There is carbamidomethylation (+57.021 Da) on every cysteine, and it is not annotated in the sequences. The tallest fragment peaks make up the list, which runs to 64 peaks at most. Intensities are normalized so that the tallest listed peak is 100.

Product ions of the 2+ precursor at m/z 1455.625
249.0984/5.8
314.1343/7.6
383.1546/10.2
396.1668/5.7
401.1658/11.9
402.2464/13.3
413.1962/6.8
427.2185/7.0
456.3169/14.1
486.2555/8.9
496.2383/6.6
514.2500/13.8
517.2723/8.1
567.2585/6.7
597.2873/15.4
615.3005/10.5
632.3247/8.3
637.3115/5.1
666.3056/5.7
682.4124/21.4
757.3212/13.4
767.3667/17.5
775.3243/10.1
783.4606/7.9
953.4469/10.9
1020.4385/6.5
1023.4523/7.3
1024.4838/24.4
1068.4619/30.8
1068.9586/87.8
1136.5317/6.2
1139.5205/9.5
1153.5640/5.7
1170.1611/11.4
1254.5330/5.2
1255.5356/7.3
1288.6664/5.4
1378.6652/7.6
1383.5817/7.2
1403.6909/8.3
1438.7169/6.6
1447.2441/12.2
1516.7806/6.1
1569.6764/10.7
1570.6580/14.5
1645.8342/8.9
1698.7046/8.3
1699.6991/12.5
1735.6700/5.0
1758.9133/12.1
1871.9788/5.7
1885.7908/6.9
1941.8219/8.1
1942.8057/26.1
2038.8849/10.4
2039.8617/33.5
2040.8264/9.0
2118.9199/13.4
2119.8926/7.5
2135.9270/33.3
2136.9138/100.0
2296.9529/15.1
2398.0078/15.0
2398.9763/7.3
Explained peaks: 402.2464 is y3, 517.2723 is y4, 767.3667 is y6, 953.4469 is y7, 1024.4838 is y8, 1139.5205 is y9, 1254.5330 is y10, 1383.5817 is y11, 1569.6764 is y12, 1698.7046 is y13, 1941.8219 is y15, 2038.8849 is y16, 2135.9270 is y17, 1068.4619 is y17++, 1255.5356 is y20++, 401.1658 is b4, 514.2500 is b5, 615.3005 is b6, 775.3243 is b7, 2118.9199 is y17-NH3, 383.1546 is b4-H2O, 496.2383 is b5-H2O, 597.2873 is b6-H2O, 757.3212 is b7-H2O, 486.2555 is a5, 314.1343 is PSE internal, 427.2185 is PSEL internal, 567.2585 is PPGWE internal, 1699.6991 is y13 iso1
Call: SPSELTCPPGWEWEDDAWSYDINR
Assignment confidence: almost certain, 99%
Lower-ranked matches: none found
Modifications: only the fixed ones | Elemental formula: C129H176N32O44S | Explained intensity: 41% | Backbone bonds with an ion: 16 of 23 | Organism: Homo sapiens | Precursor neutral mass: 2909.235 Da

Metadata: Source species: Homo sapiens. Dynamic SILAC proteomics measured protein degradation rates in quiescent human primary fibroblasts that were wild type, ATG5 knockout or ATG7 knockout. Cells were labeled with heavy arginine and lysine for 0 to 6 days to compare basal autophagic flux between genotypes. Conditions of this sample: strain: HCA2-hTert; material: primary fibroblasts; genotype: wild type; treatment: heavy SILAC labeling (13C6 Arg, 13C6 Lys); time: 4 days of labeling; medium: SILAC MEM with 15% dialyzed FBS; setting: confluent quiescent culture; fraction: 4. The spectra were recorded with HCD fragmentation.